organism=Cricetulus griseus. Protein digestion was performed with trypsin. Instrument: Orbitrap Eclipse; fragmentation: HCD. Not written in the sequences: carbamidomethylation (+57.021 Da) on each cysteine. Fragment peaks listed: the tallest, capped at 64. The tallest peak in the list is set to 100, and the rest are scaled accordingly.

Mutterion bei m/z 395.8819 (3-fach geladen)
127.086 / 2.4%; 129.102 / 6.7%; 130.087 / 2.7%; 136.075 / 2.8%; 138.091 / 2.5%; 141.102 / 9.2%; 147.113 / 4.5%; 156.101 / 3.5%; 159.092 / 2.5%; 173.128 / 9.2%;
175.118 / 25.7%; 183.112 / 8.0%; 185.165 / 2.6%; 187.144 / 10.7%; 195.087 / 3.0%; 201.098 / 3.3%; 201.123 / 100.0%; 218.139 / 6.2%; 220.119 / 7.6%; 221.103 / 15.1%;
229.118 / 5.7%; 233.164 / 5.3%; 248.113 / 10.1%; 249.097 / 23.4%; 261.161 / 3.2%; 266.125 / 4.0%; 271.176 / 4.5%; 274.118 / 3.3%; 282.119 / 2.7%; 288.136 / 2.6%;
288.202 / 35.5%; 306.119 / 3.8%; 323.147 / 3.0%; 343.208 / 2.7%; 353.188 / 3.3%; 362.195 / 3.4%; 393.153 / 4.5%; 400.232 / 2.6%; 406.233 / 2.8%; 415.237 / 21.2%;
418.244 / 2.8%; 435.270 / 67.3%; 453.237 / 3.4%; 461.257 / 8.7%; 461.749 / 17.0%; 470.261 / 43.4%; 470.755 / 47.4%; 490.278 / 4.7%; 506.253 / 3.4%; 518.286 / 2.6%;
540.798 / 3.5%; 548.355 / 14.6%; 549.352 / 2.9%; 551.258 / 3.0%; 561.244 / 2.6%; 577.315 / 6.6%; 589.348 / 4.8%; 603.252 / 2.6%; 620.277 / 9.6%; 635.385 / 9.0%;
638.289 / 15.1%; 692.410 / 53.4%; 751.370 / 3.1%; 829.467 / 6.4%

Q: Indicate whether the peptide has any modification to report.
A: No, none to report.

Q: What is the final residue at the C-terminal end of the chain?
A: Arginine, R.

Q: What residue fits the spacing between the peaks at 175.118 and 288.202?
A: The step is 113.084; leucine or isoleucine (L/I) has residue mass 113.084 and matches it.

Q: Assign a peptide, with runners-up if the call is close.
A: DLQHGSLFLR
Conf.: confident

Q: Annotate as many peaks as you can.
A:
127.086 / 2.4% [?]; 129.102 / 6.7% [?]; 130.087 / 2.7% [?]; 136.075 / 2.8% [?]; 138.091 / 2.5% [?]; 141.102 / 9.2% [?]; 147.113 / 4.5% [?]; 156.101 / 3.5% [?]; 159.092 / 2.5% [?]; 173.128 / 9.2% [?];
175.118 / 25.7% [y1]; 183.112 / 8.0% [?]; 185.165 / 2.6% [?]; 187.144 / 10.7% [?]; 195.087 / 3.0% [int(HG)]; 201.098 / 3.3% [?]; 201.123 / 100.0% [a2]; 218.139 / 6.2% [y3 2+]; 220.119 / 7.6% [?]; 221.103 / 15.1% [?];
229.118 / 5.7% [b2]; 233.164 / 5.3% [int(LF-CO)]; 248.113 / 10.1% [?]; 249.097 / 23.4% [?]; 261.161 / 3.2% [int(LF)]; 266.125 / 4.0% [int(QH)]; 271.176 / 4.5% [y2-NH3]; 274.118 / 3.3% [?]; 282.119 / 2.7% [int(HGS)]; 288.136 / 2.6% [?];
288.202 / 35.5% [y2]; 306.119 / 3.8% [?]; 323.147 / 3.0% [int(QHG)]; 343.208 / 2.7% [?]; 353.188 / 3.3% [?]; 362.195 / 3.4% [?]; 393.153 / 4.5% [?]; 400.232 / 2.6% [?]; 406.233 / 2.8% [y7-H2O 2+]; 415.237 / 21.2% [y7 2+];
418.244 / 2.8% [y3-NH3]; 435.270 / 67.3% [y3]; 453.237 / 3.4% [?]; 461.257 / 8.7% [?]; 461.749 / 17.0% [?]; 470.261 / 43.4% [y8-H2O 2+]; 470.755 / 47.4% [y8-NH3 2+]; 490.278 / 4.7% [?]; 506.253 / 3.4% [?]; 518.286 / 2.6% [?];
540.798 / 3.5% [?]; 548.355 / 14.6% [y4]; 549.352 / 2.9% [?]; 551.258 / 3.0% [b5]; 561.244 / 2.6% [?]; 577.315 / 6.6% [?]; 589.348 / 4.8% [?]; 603.252 / 2.6% [?]; 620.277 / 9.6% [b6-H2O]; 635.385 / 9.0% [y5];
638.289 / 15.1% [b6]; 692.410 / 53.4% [y6]; 751.370 / 3.1% [b7]; 829.467 / 6.4% [y7]

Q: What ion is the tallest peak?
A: The ion a2 accounts for m/z 201.123: the first 2 residues (DL), charge 1+, minus CO.